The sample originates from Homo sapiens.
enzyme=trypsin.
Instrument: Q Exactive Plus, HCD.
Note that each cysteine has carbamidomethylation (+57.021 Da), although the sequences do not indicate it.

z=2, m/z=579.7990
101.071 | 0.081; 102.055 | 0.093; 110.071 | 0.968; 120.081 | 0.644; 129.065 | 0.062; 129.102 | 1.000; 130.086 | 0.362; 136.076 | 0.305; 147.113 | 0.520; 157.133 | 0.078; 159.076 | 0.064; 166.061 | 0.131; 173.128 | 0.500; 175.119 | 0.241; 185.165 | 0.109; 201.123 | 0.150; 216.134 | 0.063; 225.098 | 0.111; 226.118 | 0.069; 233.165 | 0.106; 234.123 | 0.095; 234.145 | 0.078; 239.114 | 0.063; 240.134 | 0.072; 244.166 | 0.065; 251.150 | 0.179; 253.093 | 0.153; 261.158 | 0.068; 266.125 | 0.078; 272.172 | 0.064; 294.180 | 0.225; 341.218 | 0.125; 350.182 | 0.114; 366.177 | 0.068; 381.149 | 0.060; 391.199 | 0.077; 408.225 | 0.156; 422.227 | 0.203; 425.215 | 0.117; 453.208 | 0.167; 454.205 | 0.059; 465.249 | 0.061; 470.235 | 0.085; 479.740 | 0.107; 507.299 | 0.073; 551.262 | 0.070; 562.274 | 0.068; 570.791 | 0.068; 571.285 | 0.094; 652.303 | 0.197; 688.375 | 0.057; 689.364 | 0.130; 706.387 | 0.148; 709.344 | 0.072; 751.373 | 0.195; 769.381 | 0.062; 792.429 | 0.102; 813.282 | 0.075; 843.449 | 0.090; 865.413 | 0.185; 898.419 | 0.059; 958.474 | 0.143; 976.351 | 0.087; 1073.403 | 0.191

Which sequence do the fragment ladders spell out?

From precursor m/z 579.7990 and charge 2+, the neutral mass comes to 1157.583 Da.

The y series is read from the C-terminus and starts from water plus a proton (19.018):
y1 147.113: +128.095 = K
y2 294.180: +147.067 = F
y3 408.225: +114.045 = N
y 706.387: +298.162 = a gap, not read here
y 843.449: +137.062 = H
y 958.474: +115.025 = D
From: last y ion; to: whole peptide (MH+); difference: 200.12 = a gap that fits L/I + S, or T + V (order open)

Stepping through the b ions from the N-terminus, beginning from a proton (1.007):
b2 201.123: +200.116 = a gap that fits L/I + S, or T + V (order open)
b4 453.208: +252.085 = a gap that fits D + H (order open)
b6 652.303: +199.095 = a gap that fits A + Q (order open)
b7 751.373: +99.070 = V
b8 865.413: +114.040 = N
What is left from the last b ion to MH+ less water: 275.17 = a gap that fits F + K (order open)

The steps fix [200.116]DH[199.095]VNFK, where a mass stands for residues that they leave open.

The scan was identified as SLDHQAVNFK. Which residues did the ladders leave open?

200.116: SL, 200.116 by calculation
199.095: QA, 199.096 by calculation
Total: 1157.583 Da calculated, 1157.583 Da from the precursor.

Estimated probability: 90%
Other contenders: SLDHQGINFK (5%)
Matched peaks for the leading candidate:
immonium Q 101.071
immonium H 110.071
immonium F 120.081
y1-18 129.102
y1-17 130.086
y1 147.113
a2 173.128
b2 201.123
int DH-28 225.098
int DH 253.093
int HQ 266.125
y2 294.180
int LDH 366.177
int DHQ 381.149
y3-17 391.199
y3 408.225
y7^2 422.227
a4 425.215
b4 453.208
y8^2 479.740
precursor-18^2 570.791
precursor-17^2 571.285
b6 652.303
y6-17 689.364
y6 706.387
b7 751.373
y7 843.449
b8 865.413
y8 958.474